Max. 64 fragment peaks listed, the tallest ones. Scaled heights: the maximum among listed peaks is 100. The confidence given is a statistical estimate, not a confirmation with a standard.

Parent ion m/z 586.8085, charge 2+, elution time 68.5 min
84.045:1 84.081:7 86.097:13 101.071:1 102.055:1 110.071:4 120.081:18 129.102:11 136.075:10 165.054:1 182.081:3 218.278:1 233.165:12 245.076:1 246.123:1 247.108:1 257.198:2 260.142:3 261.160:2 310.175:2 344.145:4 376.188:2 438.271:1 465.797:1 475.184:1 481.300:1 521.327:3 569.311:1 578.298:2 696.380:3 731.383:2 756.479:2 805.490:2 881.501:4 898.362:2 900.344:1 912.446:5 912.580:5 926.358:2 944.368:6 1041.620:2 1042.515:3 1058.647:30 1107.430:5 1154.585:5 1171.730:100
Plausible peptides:
  FLDEVMKKY, very likely
Modified residues: none; Precursor error: +6.6 ppm; Intensity explained: 29%; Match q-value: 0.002; Measured neutral mass: 1171.602 Da
Assigned peaks:
* 84.045 = Imm-E-H2O
* 84.081 = Imm-K-NH3
* 86.097 = Imm-L/I
* 102.055 = Imm-E
* 120.081 = Imm-F
* 136.075 = Imm-Y
* 182.081 = y_1
* 233.165 = a_2
* 261.160 = b_2
* 310.175 = y_2
* 344.145 = int DEV
* 376.188 = b_3
* 438.271 = y_3
* 475.184 = int DEVM
* 569.311 = y_4
* 578.298 = p-NH3++
* 912.446 = y_7

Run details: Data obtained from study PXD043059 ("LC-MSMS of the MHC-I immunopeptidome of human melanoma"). The specimen is from Homo sapiens. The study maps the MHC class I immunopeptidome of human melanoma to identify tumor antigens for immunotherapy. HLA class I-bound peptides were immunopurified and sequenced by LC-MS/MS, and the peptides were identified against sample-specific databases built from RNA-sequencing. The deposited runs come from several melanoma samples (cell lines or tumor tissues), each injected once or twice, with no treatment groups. Experimental condition: extract: MHC class I immunoprecipitated peptides. Enzyme field: none; sample not digested. Source instrument: orbitrap.